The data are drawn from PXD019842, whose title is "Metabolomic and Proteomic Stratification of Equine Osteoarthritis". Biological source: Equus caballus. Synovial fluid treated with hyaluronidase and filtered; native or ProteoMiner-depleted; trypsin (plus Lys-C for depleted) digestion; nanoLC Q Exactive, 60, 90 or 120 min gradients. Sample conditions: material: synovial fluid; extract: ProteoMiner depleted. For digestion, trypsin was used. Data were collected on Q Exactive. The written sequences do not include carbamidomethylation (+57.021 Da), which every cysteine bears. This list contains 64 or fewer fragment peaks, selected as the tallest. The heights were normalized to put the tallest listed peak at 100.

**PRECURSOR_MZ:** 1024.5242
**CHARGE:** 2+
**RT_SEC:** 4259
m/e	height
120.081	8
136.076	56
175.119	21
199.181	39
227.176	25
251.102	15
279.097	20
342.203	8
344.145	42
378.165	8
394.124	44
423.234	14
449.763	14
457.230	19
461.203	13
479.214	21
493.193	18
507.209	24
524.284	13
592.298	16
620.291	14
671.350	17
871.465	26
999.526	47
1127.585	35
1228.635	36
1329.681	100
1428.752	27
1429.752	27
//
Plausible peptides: {"ILDDYVTTQGASLFTFTR": "99%"}
Modified residues: none
Theoretical neutral mass: 2047.0262 Da
Precursor error: +3.7 ppm
Intensity explained: 96%
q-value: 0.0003
Source protein: Plasminogen (PLG, A0A9L0SQ87)
Residues: 88-105
Stretches of unproven order: G10-A11, S12-L13, F16-T17
Assignments: 120.081 (imm F) | 136.076 (imm Y) | 175.119 (y1) | 199.181 (a2) | 227.176 (b2) | 251.102 (DY-CO internal) | 279.097 (DY internal) | 342.203 (b3) | 344.145 (LDD internal) | 378.165 (DYV internal) | 394.124 (DDY internal) | 423.234 (y3) | 457.230 (b4) | 479.214 (DYVT internal) | 493.193 (DDYV internal) | 507.209 (LDDY internal) | 524.284 (y4) | 592.298 (a5) | 620.291 (b5) | 671.350 (y5) | 871.465 (y7) | 999.526 (y9) | 1127.585 (y10) | 1228.635 (y11) | 1329.681 (y12) | 1428.752 (y13) | 1429.752 (y13 isotope)